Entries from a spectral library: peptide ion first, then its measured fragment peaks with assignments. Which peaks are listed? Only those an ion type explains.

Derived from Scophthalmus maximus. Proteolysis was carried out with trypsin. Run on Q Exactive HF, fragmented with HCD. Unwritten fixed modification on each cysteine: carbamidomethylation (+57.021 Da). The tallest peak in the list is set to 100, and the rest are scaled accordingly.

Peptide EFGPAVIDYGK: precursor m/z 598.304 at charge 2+
120.081 100 imm F
127.087 17 internal-GP-CO
129.102 43 y1-H2O
130.086 14 y1-NH3
136.076 35 imm Y
147.113 37 y1
155.081 16 internal-GP
169.097 18 internal-PA
204.135 24 y2
226.119 23 internal-GPA
249.124 88 a2
259.108 40 b2-H2O
277.118 14 b2
367.197 44 y3
413.182 24 b4-H2O
431.738 52 y8^2
482.225 43 y4
484.218 31 b5-H2O
595.309 97 y5
694.377 64 y6
765.415 50 y7
862.465 41 y8
919.488 83 y9
Confidence in the match: very high, 99%

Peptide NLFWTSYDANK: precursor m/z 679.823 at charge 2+
120.081 71 imm F
129.102 27 y1-H2O
130.086 10 y1-NH3
136.076 36 imm Y
147.112 18 y1
159.091 16 imm W
200.139 100 a2
228.134 44 b2
261.157 11 y2
332.195 10 y3
375.203 43 b3
447.222 13 y4
610.284 12 y5
697.316 26 y6
798.361 53 y7
984.441 63 y8
1131.510 49 y9
Confidence in the match: very high, 99%

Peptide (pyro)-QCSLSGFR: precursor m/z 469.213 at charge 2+
120.081 18 imm F
175.119 34 y1
244.075 18 a2
272.070 25 b2
324.678 6 y6-H2O^2
341.091 15 b3-H2O
359.102 25 b3
379.209 36 y3
466.241 100 y4
579.325 22 y5
666.357 51 y6
Confidence in the match: very high, 99%